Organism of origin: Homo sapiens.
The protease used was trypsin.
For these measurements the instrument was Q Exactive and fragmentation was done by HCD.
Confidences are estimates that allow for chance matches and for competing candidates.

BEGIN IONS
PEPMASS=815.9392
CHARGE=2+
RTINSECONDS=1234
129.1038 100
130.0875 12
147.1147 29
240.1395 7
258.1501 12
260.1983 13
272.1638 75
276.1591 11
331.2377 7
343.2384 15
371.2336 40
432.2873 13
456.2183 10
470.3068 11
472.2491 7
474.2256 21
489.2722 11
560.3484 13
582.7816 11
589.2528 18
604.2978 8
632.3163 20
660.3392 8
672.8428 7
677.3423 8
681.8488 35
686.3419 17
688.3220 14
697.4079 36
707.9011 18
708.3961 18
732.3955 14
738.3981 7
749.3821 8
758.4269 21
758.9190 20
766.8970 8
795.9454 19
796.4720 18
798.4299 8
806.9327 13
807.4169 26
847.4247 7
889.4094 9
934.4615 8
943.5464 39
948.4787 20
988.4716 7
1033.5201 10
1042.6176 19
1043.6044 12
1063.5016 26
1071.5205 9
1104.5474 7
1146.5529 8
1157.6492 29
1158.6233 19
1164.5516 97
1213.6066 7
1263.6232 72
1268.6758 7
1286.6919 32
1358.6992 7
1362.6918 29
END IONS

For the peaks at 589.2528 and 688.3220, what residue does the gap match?
Peak-to-peak difference 99.0692; matches valine (V), residue mass 99.0684.

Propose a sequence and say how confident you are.
DTKEDVFVHQTAIK
How sure: confident

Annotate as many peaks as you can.
129.10 y1-18
130.09 y1-17
147.11 y1
260.20 y2
331.24 y3
432.29 y4
456.22 b4-18
472.25 KEDV internal
474.23 b4
560.35 y5
589.25 b5
677.34 b12-18^2
686.34 b12^2
688.32 b6
697.41 y6
707.90 y12^2
758.43 y13^2
796.47 y7
806.93 prec-18^2
807.42 prec-17^2
934.46 b8
943.55 y8
1042.62 y9
1071.52 b9
1157.65 y10
1268.68 y11-18
1286.69 y11